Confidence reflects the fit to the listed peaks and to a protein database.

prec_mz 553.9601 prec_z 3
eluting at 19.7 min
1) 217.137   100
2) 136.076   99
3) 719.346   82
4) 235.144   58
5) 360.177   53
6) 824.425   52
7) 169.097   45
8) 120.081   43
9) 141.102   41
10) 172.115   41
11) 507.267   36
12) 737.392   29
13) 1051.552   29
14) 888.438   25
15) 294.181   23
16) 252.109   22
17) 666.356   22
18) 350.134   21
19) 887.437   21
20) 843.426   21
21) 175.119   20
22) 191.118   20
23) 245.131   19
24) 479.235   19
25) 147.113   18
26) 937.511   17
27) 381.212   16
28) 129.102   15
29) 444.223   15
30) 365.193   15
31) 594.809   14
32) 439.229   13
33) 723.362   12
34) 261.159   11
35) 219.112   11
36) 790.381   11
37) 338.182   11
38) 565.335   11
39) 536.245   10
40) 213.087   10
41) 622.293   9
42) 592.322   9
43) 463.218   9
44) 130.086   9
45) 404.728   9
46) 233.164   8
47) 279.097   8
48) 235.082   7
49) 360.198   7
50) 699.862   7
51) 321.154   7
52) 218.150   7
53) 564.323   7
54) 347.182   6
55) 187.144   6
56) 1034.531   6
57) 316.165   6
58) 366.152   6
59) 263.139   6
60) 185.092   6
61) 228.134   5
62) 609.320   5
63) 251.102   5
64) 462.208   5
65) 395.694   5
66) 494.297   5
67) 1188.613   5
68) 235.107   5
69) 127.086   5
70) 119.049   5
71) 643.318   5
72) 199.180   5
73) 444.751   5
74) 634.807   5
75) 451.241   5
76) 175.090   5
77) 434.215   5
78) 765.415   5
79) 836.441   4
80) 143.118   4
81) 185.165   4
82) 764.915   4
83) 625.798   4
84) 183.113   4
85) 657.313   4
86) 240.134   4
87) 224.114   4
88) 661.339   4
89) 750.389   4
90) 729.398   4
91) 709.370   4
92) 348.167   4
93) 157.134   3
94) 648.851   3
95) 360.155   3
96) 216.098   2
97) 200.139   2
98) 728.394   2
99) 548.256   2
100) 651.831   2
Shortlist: {"MIINHNISALNTYR": "99%"}
Modified residues: none | Elemental formula: C72H118N22O21S | Monoisotopic mass: 1658.8563 Da | Precursor error: +1.3 ppm | Share of listed intensity explained: 37% | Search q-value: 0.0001 | Organism: Thermoclostridium stercorarium | Measured neutral mass: 1658.858 Da | Residues the ladder does not order: L10-N11
Fragment matches: y1 = 175.119 | y2 = 338.182 | y3 = 439.229 | y5 = 666.356 | y6 = 737.392 | y7 = 824.425 | y8 = 937.511 | y9 = 1051.552 | y10 = 1188.613 | y10++ = 594.809 | y11++ = 651.831 | y13++ = 764.915 | b2 = 245.131 | b5 = 609.320 | b6 = 723.362 | b7 = 836.441 | y2-NH3 = 321.154 | y4-NH3 = 536.245 | y6-H2O++ = 360.198 | y9-NH3 = 1034.531 | y11-NH3++ = 643.318 | y12-NH3++ = 699.862 | a2 = 217.137 | INH internal = 365.193 | NHN internal = 366.152 | INHN internal = 479.235 | Y immonium = 136.076 | y13++ 13C = 765.415
Looks chimeric with: FAPAPDFGAGR, charge 2, m/z 553.28; its peaks: b2 = 219.112 | b3 = 316.165 | y5 = 507.267 | y6 = 622.293 | y7 = 719.346 | y8 = 790.381 | y9 = 887.437

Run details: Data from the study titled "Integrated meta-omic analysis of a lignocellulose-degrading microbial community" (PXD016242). Protein cleavage by trypsin. Fragmentation by HCD; spectra measured on Q Exactive.